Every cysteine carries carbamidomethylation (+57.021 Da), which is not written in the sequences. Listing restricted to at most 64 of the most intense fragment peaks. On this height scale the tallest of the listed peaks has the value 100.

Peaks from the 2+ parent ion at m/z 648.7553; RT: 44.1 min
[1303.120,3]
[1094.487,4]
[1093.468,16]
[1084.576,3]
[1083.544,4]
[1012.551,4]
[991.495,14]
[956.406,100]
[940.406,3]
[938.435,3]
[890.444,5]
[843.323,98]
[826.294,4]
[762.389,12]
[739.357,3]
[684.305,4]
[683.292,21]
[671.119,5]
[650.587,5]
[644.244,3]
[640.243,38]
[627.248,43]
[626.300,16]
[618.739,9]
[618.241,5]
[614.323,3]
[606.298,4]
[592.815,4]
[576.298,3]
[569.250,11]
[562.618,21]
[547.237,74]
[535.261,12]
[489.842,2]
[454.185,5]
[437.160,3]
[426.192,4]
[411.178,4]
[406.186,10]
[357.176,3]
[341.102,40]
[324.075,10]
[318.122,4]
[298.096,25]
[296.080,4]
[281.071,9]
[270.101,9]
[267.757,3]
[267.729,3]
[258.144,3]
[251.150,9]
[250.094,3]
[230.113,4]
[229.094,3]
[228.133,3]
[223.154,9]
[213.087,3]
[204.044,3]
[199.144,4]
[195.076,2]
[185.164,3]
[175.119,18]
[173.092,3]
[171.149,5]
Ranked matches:
- [Carbamyl]-CHLCNYACR: 0.99
Mods: carbamylation on the N-terminus
Calculated monoisotopic mass: 1295.4958 Da
Share of listed intensity explained: 61%
From protein: DNA-binding protein Ikaros (IKZF1, Q13422)
Species: Homo sapiens
Order not shown by the fragments: A7-C8
Labelled peaks:
y1: 175.119
b1: 204.044
int HL-CO: 223.154
int HL: 251.150
y2-NH3: 318.122
b2: 341.102
y3: 406.186
int HLC: 411.178
a3: 426.192
b6-H2O++: 437.160
b3: 454.185
y8++: 547.237
y4: 569.250
prec-NH3++: 640.243
y5: 683.292
y6-NH3: 826.294
y6: 843.323
y7: 956.406
y8: 1093.468

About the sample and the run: The sample was taken from Homo sapiens. Sample conditions: strain: NB4; material: cells; medium: RPMI-1640; method: label-free nanoLC-MS/MS, Q Exactive, Top10 HCD. The digestion used trypsin. Note that fragmentation was by HCD.